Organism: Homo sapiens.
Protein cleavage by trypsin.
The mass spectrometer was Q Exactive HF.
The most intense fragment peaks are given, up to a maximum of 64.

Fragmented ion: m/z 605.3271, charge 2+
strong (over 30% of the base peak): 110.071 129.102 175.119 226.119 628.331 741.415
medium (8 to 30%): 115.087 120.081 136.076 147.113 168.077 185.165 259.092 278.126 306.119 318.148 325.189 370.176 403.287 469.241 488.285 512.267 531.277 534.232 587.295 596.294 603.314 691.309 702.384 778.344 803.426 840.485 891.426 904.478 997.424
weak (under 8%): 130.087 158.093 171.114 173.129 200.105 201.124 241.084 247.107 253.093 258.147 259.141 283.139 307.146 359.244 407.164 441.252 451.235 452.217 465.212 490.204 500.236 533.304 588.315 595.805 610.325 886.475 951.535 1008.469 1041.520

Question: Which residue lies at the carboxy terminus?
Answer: Lysine, symbol K.

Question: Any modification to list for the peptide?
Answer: No, none.

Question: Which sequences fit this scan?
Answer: SGPQVIPPASEK - 0.99

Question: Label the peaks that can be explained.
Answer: y(1)-18 at 129.102 | y(1)-17 at 130.087 | y(1) at 147.113 | y(2)-18 at 258.147 | int. GPQ at 283.139 | int. PQV at 325.189 | b(4) at 370.176 | b(5)-18 at 451.235 | b(5)-17 at 452.217 | b(5) at 469.241 | y(5) at 531.277 | y(10)^2 at 533.304 | y(6)-18 at 610.325 | y(6) at 628.331 | y(7) at 741.415 | y(8) at 840.485

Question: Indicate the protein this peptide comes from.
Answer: Beta/gamma crystallin domain-containing protein 1 (CRYBG1, Q9Y4K1), residues 1025 to 1036.

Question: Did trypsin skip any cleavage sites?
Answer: No.

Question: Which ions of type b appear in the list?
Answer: b4 and b5.